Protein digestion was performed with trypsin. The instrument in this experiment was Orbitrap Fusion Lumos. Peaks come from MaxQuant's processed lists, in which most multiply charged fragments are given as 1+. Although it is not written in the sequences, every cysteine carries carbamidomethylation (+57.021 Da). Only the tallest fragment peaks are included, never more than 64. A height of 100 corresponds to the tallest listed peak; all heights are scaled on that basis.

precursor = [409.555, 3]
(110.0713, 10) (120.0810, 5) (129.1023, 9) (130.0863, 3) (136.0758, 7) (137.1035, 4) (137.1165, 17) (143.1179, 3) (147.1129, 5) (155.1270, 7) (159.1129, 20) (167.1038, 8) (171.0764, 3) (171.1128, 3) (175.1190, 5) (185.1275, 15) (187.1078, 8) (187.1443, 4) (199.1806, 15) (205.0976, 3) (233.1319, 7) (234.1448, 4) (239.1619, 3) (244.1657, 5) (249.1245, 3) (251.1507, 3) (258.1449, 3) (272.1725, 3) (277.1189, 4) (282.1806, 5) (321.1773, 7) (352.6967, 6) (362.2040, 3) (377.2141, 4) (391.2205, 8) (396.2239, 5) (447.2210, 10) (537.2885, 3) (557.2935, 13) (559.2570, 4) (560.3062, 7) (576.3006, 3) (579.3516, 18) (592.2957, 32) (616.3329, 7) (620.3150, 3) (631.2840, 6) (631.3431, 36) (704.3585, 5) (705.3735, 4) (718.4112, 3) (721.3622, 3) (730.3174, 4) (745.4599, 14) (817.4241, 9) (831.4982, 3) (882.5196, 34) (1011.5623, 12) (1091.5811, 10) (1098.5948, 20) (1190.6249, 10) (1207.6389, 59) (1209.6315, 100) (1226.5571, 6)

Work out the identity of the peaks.
185.1275 [y1] | 282.1806 [y2] | 579.3516 [y5] | 745.4599 [y6] | 882.5196 [y7] | 1011.5623 [y8] | 1098.5948 [y9] | 631.2840 [b5-NH3] | 110.0713 [Imm-H]

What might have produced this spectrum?
QSEHR[Label:13C(6)15N(4)]PSLPR[Label:13C(6)15N(4)], probability 0.99

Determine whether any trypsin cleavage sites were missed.
None.